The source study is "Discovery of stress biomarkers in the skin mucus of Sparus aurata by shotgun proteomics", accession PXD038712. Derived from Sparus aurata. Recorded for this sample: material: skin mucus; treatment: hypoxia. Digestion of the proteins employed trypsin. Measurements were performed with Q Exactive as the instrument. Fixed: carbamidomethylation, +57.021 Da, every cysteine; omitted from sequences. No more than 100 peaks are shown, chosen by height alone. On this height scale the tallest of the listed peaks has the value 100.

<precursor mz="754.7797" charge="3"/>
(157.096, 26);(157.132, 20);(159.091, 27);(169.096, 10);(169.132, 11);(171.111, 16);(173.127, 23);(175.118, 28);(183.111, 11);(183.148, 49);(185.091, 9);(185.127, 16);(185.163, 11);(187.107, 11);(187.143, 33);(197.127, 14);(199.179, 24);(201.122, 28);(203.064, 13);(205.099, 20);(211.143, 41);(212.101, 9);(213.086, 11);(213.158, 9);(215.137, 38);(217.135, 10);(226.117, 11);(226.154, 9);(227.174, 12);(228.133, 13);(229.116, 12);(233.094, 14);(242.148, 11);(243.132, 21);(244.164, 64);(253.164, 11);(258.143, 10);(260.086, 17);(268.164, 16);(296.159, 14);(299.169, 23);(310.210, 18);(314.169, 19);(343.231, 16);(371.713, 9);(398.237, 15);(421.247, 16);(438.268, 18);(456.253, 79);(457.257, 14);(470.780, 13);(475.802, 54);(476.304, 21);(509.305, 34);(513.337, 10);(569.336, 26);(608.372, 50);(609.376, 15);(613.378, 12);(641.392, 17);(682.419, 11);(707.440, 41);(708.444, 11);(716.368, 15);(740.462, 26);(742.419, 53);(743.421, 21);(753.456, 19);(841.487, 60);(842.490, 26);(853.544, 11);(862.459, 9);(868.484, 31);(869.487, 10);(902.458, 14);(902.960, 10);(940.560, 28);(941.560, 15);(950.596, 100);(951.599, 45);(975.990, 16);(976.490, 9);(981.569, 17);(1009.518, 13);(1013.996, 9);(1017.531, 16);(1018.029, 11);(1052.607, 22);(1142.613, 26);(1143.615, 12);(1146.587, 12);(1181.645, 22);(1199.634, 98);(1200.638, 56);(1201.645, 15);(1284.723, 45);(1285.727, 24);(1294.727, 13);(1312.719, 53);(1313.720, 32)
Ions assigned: 244.164 -> y2 +PK; 343.231 -> y3 +V; 513.337 -> y5 +AV; 641.392 -> y6 +Q; 740.462 -> y7 +V; 853.544 -> y8 +L; 950.596 -> y9 +P; 475.802 -> y9²⁺; 613.378 -> b5; 742.419 -> b6 +E; 371.713 -> b6²⁺; 841.487 -> b7 +V; 421.247 -> b7²⁺; 940.560 -> b8 +V; 470.780 -> b8²⁺; 1142.613 -> b10 +SD; 1199.634 -> b11 +G; 1312.719 -> b12 +L; 226.154 -> y2-H2O; 253.164 -> b2-NH3; 175.118 -> b3-H2O²⁺; 1284.723 -> a12; 260.086 -> internal SDG; 268.164 -> internal GLP; 299.169 -> internal VQA; 310.210 -> internal PLV; 398.237 -> internal VQAV; 438.268 -> internal PLVQ; 509.305 -> internal PLVQA; 608.372 -> internal PLVQAV; 476.304 -> y9²⁺ 13C; 609.376 -> internal PLVQAV 13C; 743.421 -> b6 13C; 842.490 -> b7 13C; 941.560 -> b8 13C; 951.599 -> y9 13C; 1143.615 -> b10 13C; 1200.638 -> b11 13C; 1201.645 -> b11 13C2; 1285.727 -> a12 13C; 1313.720 -> b12 13C
Best match: LRPFVEVVSDGLPLVQAVVPK - near certain
Elemental formula: C106H176N26O28; Mass error: +1.1 ppm; Matched intensity: 53%; Bonds covered: 13 of 20; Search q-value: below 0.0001; Observed mass: 2261.317 Da; Residues whose order the peaks leave open: L1-V5, S9-D10, A17-V18, P20-K21